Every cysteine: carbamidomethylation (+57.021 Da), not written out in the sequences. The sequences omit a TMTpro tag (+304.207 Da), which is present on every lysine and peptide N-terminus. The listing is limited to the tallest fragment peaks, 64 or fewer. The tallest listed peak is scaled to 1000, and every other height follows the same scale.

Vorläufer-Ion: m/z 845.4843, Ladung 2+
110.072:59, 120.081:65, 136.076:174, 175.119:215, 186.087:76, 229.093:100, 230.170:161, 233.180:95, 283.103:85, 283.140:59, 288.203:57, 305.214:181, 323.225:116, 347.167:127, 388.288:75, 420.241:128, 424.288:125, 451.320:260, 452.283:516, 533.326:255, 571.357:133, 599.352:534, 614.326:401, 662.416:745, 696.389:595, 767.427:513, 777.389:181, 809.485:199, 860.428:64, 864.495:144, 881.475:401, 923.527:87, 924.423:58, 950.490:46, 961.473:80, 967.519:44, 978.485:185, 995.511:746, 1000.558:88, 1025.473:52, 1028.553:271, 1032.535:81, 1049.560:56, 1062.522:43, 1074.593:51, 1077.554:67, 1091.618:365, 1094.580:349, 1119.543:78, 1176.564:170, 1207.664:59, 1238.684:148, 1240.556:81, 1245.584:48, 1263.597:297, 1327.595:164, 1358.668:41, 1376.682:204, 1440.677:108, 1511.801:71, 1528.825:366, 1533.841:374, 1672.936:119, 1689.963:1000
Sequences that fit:
- FFPANFPNK (very strong)
Molecular formula: C70[13C]14H122N14[15N]4O18 | Precursor mass error: +0.3 ppm | Intensity explained: 38% | Backbone bonds with an ion: 6 of 8 | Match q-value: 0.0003 | Protein: Minor histocompatibility antigen H13 isoform X1 (HM13, A0A9F5IS37) | Protein positions: 89-97
Peak annotations:
m/z 120.081: immonium F
m/z 283.140: PAN internal
m/z 305.214: tag ion
m/z 424.288: a(1)
m/z 451.320: y(1)
m/z 452.283: b(1)
m/z 571.357: a(2)
m/z 599.352: b(2)
m/z 662.416: y(3)
m/z 809.485: y(4)
m/z 923.527: y(5)
m/z 1000.558: a(6)
m/z 1028.553: b(6)
m/z 1074.593: y(7)-NH3
m/z 1091.618: y(7)
m/z 1238.684: y(8)
m/z 1689.963: precursor

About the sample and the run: Material from Python bivittatus was analysed. Experimental condition: material: heart ventricle tissue; mixed: pooled feeding timepoints (TMT multiplex). The protease used was trypsin. MS/MS acquired on Q Exactive HF-X. The peak lists were processed by MaxQuant, which moves fragments of known charge to their 1+ m/z.